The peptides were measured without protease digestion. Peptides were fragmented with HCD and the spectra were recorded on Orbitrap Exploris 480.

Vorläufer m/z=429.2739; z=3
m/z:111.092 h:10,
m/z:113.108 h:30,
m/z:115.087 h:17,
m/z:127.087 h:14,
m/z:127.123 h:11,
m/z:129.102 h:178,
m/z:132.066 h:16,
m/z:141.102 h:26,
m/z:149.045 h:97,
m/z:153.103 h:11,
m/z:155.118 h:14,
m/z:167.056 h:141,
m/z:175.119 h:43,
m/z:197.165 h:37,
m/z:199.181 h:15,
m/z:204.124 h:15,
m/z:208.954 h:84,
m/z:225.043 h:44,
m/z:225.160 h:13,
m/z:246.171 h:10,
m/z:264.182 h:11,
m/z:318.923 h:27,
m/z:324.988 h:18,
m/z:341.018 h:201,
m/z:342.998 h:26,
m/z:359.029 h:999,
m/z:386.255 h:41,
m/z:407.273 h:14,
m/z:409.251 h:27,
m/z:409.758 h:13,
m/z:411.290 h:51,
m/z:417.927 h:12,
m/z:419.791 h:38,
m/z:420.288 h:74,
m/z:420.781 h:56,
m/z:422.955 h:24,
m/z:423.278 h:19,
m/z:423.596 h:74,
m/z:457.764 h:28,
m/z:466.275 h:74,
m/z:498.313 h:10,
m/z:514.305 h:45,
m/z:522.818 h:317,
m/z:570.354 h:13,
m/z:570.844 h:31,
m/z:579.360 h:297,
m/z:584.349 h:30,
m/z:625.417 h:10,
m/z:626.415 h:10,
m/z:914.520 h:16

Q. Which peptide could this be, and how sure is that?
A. {"KLLNSSKARLR": 0.99}

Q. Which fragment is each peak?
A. 175.119 -> y1+ | 225.160 -> b2-NH3+ | 409.251 -> y7++ | 423.596 -> precursor-NH3+++ | 457.764 -> y8-NH3++ | 466.275 -> y8++ | 498.313 -> y4-NH3+ | 514.305 -> y9-NH3++ | 522.818 -> y9++ | 570.354 -> y10-H2O++ | 570.844 -> y10-NH3++ | 579.360 -> y10++ | 626.415 -> y5-NH3+ | 914.520 -> y8-NH3+

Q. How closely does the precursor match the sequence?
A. Theoretical m/z 429.2736; mass error +0.7 ppm.

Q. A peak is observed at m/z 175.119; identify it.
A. The m/z 175.119 peak is y1+, meaning the last residue (R), charge 1+.